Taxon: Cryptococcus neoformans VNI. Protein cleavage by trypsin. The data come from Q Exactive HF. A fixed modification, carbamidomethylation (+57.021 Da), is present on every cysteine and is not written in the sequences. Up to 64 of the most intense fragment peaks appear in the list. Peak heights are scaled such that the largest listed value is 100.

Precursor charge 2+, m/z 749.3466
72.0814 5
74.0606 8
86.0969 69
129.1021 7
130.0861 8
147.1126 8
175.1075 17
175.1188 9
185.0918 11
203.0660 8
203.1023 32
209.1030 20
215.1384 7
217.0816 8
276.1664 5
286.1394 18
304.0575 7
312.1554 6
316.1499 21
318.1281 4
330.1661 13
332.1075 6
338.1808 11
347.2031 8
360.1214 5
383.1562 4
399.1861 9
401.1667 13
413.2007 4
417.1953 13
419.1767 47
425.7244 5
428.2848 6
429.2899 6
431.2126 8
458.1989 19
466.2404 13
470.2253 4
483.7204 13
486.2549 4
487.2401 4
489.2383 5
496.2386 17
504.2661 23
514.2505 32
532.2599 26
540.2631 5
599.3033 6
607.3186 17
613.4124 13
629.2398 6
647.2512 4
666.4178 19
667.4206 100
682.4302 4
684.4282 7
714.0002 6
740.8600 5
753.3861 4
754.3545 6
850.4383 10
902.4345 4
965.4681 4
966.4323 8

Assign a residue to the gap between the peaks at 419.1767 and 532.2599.
The spacing comes out at 113.0832. That corresponds to leucine or isoleucine (L/I), residue mass 113.0841.

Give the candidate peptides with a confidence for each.
1) TTTDLPDM(ox)PYATR (prob. 0.99)

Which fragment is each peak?
| m/z | ion |
|---|---|
| 175.12 | y1 |
| 276.17 | y2 |
| 347.20 | y3 |
| 607.32 | y5 |
| 754.35 | y6 |
| 966.43 | y8 |
| 483.72 | y8^2 |
| 540.26 | y9^2 |
| 203.10 | b2 |
| 419.18 | b4 |
| 532.26 | b5 |
| 902.43 | y8-64 |
| 185.09 | b2-18 |
| 286.14 | b3-18 |
| 401.17 | b4-18 |
| 514.25 | b5-18 |
| 74.06 | a1 |
| 175.11 | a2 |
| 504.27 | a5 |
| 217.08 | int. TD |
| 312.16 | int. TDL-18 |
| 318.13 | int. TTD |
| 330.17 | int. TDL |
| 360.12 | int. PDM(ox) |
| 431.21 | int. TTDL |
| 86.10 | L/I immonium |

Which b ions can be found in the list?
b2, b4 and b5.

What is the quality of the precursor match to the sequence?
Calc. m/z 749.3481, error -2.0 ppm.

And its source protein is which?
Glyoxal oxidase (CNAG_02030, J9VVQ4), residues 283 to 295.